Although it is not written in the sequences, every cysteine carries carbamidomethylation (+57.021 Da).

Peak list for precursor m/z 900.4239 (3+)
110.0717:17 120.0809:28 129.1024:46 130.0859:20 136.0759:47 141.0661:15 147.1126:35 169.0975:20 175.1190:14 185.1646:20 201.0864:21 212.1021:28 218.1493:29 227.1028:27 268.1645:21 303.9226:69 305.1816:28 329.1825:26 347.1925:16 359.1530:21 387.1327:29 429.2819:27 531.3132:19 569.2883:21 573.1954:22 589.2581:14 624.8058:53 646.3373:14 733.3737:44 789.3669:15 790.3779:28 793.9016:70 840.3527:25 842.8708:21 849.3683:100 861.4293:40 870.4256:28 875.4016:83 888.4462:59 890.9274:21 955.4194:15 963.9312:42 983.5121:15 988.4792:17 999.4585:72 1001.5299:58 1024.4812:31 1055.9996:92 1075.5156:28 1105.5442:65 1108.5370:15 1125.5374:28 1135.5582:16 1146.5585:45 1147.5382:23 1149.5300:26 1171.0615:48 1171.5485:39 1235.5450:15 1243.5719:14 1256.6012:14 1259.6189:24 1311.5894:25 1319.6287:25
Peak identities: y1-H2O 129.1024, y1-NH3 130.0859, immonium Y 136.0759, b2-H2O 141.0661, y1 147.1126, b3-H2O 212.1021, y3 305.1816, b4 359.1530, b6 589.2581, y16^2+ 842.8708, y18-NH3^2+ 955.4194, y18^2+ 963.9312, y19^2+ 999.4585, y20^2+ 1055.9996, y21^2+ 1105.5442, y22^2+ 1171.0615, b12-H2O 1259.6189
ID: GTAEMVLAELYVSDREGNDATGDGTK
ID confidence: 90%
Could also be: -
Modified residues: none
Chemical formula: C111H179N31O45S
Monoisotopic mass: 2698.2392 Da
Precursor error: +3.9 ppm
Share of listed intensity explained: 30%
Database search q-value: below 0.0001
Measured neutral mass: 2698.250 Da
Apparently also in the isolation window: SPDVGLYGVIPECGETYQSDLAEAK [z=3] - y2 218.1493, y3 347.1925, y5 531.3132, b6 569.2883, y6 646.3373, y7 733.3737, y8 861.4293, b9 888.4462, b10 1001.5299, y10 1125.5374

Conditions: The sample was obtained from Mus musculus. Conditions of this sample: genotype: wild type; health: healthy. Proteolysis: trypsin. The instrument was Q Exactive HF-X, and the fragmentation method was HCD.